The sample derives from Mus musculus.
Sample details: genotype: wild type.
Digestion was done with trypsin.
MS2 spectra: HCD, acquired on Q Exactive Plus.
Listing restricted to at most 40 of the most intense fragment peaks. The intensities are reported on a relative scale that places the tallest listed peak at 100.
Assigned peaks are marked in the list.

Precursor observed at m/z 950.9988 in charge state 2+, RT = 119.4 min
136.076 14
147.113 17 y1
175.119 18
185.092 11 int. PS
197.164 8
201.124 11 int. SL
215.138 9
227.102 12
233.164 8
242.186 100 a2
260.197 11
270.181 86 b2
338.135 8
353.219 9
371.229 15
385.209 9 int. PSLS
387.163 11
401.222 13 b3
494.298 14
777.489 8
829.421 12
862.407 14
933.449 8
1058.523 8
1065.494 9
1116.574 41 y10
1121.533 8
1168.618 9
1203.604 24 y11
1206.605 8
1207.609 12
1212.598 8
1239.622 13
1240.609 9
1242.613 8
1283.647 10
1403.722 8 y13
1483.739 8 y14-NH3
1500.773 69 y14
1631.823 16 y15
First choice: (+57.02)-VLMPSLSPTMEQGNIVK
Reliability: 35%
Not ruled out: nothing close
Measured neutral mass: 1899.983 Da